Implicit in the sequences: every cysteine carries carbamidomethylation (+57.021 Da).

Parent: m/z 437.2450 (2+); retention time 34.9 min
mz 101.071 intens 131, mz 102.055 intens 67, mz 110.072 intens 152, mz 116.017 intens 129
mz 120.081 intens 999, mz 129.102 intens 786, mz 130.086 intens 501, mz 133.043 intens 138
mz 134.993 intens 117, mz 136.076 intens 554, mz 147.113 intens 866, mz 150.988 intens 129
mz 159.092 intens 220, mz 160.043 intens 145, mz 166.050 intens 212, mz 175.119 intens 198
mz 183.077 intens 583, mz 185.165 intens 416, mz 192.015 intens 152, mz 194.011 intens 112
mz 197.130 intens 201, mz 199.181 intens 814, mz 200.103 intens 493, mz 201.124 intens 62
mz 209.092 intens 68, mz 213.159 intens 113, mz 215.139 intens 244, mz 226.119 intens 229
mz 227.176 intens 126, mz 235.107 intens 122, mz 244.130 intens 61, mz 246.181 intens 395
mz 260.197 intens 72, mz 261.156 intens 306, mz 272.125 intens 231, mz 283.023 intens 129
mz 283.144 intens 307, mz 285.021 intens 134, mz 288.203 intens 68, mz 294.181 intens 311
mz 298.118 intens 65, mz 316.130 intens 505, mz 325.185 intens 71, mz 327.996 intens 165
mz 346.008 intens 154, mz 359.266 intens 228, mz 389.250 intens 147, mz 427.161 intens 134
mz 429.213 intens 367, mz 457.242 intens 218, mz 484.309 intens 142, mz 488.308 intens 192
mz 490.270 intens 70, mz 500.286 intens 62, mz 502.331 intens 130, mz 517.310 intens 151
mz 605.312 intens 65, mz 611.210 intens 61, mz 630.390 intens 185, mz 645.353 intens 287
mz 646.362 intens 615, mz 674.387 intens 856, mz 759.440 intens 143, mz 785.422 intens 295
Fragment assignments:
101.071,a1
102.055,Imm-E
129.102,y1-H2O
130.086,y1-NH3
147.113,y1
159.092,Imm-W
183.077,b2-NH3
200.103,b2
260.197,y2
359.266,y3
488.308,y4
674.387,y5
Likeliest peptide: QAWEVIK - leaning, 75%; or AQWEVIK - doubtful, 25%
Precursor neutral mass: 872.475 Da

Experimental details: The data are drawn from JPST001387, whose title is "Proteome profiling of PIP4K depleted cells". The sample comes from Homo sapiens. Sample conditions: strain: U2OS; material: cells. Proteolytic enzyme: trypsin. Acquisition instrument: Q Exactive.